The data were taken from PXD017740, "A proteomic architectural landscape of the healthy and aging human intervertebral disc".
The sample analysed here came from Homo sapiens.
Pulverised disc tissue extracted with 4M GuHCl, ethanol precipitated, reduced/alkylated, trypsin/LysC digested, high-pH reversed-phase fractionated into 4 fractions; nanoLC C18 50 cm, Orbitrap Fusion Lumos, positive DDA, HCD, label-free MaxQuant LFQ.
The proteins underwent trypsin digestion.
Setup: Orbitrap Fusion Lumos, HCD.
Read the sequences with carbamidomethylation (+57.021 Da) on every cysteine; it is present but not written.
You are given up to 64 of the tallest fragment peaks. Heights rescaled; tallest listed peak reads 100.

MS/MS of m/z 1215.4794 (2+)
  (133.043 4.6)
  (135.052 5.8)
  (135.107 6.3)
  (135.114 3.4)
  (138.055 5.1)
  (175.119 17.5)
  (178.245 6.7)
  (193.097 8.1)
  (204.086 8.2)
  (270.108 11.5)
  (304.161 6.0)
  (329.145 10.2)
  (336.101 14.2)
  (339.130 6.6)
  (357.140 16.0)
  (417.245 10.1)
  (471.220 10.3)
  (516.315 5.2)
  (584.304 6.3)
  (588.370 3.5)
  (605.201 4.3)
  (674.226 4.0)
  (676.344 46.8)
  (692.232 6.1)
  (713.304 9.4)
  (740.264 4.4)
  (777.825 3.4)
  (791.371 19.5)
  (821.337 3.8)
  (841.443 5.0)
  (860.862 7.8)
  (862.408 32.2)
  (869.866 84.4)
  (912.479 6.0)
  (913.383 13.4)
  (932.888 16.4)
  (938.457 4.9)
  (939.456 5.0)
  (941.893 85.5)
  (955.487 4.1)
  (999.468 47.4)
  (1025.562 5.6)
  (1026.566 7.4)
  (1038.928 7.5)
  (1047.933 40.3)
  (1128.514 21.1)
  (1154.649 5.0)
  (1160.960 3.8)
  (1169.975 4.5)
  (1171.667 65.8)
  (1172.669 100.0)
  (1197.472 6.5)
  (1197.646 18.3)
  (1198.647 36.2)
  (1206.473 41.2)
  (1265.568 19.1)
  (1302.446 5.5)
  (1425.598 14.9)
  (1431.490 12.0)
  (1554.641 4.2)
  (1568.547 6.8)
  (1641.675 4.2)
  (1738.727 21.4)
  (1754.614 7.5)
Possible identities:
  [Formyl]-FCPDGSPSECHEHADCVLER - 75%
Assigned peaks: imm. C(cam) at 133.043, y1 at 175.119, internal-PDG at 270.108, y2 at 304.161, internal-GSPS at 329.145, b2 at 336.101, internal-PDGS at 357.140, y3 at 417.245, y4 at 516.315, b5 at 605.201, b6-H2O at 674.226, y5 at 676.344, b6 at 692.232, y11++ at 713.304, internal-PSECHE at 740.264, y12++ at 777.825, y6 at 791.371, y13++ at 821.337, y14-H2O++ at 860.862, y7 at 862.408, y14++ at 869.866, y15++ at 913.383, y16-H2O++ at 932.888, y16++ at 941.893, y8 at 999.468, y18-H2O++ at 1038.928, y18++ at 1047.933, y9 at 1128.514, parent-H2O++ at 1206.473, y10 at 1265.568, b11 at 1302.446, y11 at 1425.598, b12 at 1431.490, y12 at 1554.641, b13 at 1568.547, y13 at 1641.675, y14 at 1738.727, b15 at 1754.614